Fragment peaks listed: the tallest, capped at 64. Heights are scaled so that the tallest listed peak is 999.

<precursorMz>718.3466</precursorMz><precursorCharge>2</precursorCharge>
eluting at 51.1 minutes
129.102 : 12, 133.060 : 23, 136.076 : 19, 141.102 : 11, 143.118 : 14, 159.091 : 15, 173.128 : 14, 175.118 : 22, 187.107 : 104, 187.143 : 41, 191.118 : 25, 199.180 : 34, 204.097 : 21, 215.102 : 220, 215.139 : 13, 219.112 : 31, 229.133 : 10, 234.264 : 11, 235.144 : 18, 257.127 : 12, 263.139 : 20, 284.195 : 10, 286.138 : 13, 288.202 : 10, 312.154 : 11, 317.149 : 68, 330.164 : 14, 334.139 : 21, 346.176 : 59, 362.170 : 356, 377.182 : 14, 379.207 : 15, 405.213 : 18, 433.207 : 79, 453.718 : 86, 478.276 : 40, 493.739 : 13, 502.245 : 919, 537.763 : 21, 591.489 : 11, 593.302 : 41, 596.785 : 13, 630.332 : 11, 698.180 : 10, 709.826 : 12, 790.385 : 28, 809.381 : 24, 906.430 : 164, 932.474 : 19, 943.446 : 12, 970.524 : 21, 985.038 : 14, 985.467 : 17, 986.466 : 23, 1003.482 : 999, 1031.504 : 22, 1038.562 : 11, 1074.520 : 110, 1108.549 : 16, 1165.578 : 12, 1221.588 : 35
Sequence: DVFAPPTDDVFGR
Match probability: 99%
Alternatives: none found
Modifications: none
Elemental formula: C65H94N16O21
Error: +0.5 ppm
Intensity explained: 82%
Backbone bonds with an ion: 9 of 12
Protein match: ABC transporter G family member 34 (ABCG34, Q7PC87)
Position in protein: 36-48
Species: Arabidopsis thaliana
Annotated peaks:
m/z 175.118: y1
m/z 187.107: a2
m/z 191.118: int FA-CO
m/z 215.102: b2
m/z 219.112: int FA
m/z 362.170: b3
m/z 379.207: y3
m/z 405.213: a4
m/z 433.207: b4
m/z 453.718: y8++
m/z 478.276: y4
m/z 502.245: y9++
m/z 537.763: y10++
m/z 593.302: y5
m/z 709.826: precursor-NH3++
m/z 809.381: y7
m/z 906.430: y8
m/z 985.467: y9-H2O
m/z 1003.482: y9
m/z 1074.520: y10
m/z 1221.588: y11

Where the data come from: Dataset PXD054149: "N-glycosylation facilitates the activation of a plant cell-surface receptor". The sample was sourced from Arabidopsis thaliana. Sample conditions: material: seedlings, MIK2-HA gel band; genotype: 35S::MIK2-HA overexpression; time: 2 weeks; medium: 1/2 MS plates; extract: anti-HA immunoprecipitation, in-gel trypsin digest. Proteins were subjected to digestion with trypsin. The instrument in this experiment was Orbitrap Fusion Lumos; ions were fragmented by HCD.